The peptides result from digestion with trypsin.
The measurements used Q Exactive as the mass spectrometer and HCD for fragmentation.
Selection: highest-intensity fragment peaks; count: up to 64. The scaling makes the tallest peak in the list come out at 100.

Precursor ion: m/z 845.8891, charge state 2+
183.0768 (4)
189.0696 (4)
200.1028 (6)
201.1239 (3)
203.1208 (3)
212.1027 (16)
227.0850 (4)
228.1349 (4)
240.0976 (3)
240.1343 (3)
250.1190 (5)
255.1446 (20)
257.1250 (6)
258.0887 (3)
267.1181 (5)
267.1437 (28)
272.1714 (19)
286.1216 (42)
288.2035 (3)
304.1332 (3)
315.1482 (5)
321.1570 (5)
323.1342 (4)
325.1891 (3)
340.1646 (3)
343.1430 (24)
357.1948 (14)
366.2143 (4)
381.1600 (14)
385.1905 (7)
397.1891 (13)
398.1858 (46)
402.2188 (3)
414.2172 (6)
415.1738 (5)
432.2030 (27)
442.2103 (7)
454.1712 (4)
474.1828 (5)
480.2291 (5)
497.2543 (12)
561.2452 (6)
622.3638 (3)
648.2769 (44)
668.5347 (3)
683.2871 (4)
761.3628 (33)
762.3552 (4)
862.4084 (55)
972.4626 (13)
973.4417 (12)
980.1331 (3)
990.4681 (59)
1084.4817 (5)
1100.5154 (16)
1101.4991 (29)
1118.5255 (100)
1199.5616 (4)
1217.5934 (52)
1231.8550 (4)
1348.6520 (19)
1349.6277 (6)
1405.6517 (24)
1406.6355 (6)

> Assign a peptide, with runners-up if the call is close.
MGPGMVQQTISEC[+57.0215]PR (confidence 99%)

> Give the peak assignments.
272.1714	y2
432.2030	y3
561.2452	y4
648.2769	y5
761.3628	y6
862.4084	y7
990.4681	y8
1118.5255	y9
1217.5934	y10
1405.6517	y12
189.0696	b2
286.1216	b3
343.1430	b4
474.1828	b5
255.1446	y2-NH3
415.1738	y3-NH3
972.4626	y8-H2O
973.4417	y8-NH3
1100.5154	y9-H2O
1101.4991	y9-NH3
315.1482	a4
201.1239	int(IS)
212.1027	int(GPG)
228.1349	int(VQ)
257.1250	int(QQ)
258.0887	int(C[+57.0215]P)
385.1905	int(PGMV)